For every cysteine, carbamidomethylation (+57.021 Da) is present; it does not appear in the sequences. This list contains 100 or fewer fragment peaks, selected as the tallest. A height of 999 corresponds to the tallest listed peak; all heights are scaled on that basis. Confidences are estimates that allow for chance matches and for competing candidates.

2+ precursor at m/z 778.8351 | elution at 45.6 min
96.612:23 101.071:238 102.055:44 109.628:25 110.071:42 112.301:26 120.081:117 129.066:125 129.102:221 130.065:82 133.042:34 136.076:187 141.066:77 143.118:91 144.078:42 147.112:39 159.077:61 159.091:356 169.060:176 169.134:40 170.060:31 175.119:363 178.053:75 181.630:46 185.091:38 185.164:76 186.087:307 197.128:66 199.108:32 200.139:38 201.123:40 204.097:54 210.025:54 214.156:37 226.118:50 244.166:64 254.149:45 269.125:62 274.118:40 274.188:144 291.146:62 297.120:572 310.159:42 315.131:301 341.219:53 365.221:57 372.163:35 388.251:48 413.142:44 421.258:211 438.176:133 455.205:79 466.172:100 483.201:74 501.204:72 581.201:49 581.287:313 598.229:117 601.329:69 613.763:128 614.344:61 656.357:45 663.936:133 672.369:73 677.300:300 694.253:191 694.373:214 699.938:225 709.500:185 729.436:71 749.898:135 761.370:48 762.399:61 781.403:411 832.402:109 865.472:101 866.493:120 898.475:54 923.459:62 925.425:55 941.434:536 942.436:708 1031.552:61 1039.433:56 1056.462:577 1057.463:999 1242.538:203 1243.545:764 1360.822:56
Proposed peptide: EGQWDCSLCFVR
How sure: very strong
Modifications: only the fixed ones; Theoretical neutral mass: 1555.6548 Da; Explained intensity: 43%; Bond coverage: 9 of 11; Source protein: E3 SUMO-protein ligase RanBP2 (Ranbp2, Q9ERU9); Organism: Mus musculus; Measured neutral mass: 1555.656 Da; Stretches of unproven order: E1-Q3
Peak assignments:
  101.071 immonium Q
  102.055 a1+
  120.081 immonium F
  133.042 immonium C(cam)
  159.077 a2+
  159.091 immonium W
  169.060 b2-H2O+
  175.119 y1+
  186.087 int. GQ
  201.123 int. SL
  274.188 y2+
  297.120 b3-H2O+
  315.131 b3+
  421.258 y3+
  483.201 b4-H2O+
  501.204 b4+
  581.287 y4+
  598.229 b5-H2O+
  694.373 y5+
  781.403 y6+
  941.434 y7+
  1039.433 y8-NH3+
  1056.462 y8+
  1242.538 y9+

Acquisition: The sample under study is from Mus musculus. Recorded for this sample: material: keratinocytes; genotype: Cre-inducible TurboID-MAP3K1 transgenic. The proteins had been digested by trypsin. The peptide ions were fragmented by HCD; the mass spectrometer was Orbitrap Eclipse.